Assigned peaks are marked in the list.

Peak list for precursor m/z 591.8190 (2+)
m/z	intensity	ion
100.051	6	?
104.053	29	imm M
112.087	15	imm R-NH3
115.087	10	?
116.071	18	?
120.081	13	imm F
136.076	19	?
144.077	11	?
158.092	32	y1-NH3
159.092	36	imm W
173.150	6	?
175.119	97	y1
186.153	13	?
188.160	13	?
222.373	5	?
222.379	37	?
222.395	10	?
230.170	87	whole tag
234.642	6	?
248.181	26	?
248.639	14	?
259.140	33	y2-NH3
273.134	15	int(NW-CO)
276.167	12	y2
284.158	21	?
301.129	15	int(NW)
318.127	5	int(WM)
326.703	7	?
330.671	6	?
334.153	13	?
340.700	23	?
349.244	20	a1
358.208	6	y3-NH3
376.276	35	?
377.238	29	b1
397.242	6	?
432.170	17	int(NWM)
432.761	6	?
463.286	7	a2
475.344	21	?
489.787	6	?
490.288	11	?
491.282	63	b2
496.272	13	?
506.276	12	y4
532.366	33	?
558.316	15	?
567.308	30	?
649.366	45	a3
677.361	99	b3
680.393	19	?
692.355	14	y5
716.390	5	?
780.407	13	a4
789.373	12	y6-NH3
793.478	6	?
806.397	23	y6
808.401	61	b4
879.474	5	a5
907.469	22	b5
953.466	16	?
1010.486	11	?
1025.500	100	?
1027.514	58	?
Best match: [+229.1629]-FNWMVTR
Reliability: very high, 99%
Modified residues: a TMT 6/10/11-plex tag on the N-terminus | Precursor error: +1.4 ppm | Share of listed intensity explained: 56% | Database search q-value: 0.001 | Precursor neutral mass: 1181.623 Da | Termini: one end was not made by the enzyme

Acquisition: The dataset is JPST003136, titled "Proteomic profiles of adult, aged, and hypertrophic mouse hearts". Material from Mus musculus was analysed. Sample conditions: strain: C57BL/6J; material: heart left ventricle. enzyme=trypsin. The instrument was Q Exactive, and the fragmentation method was HCD.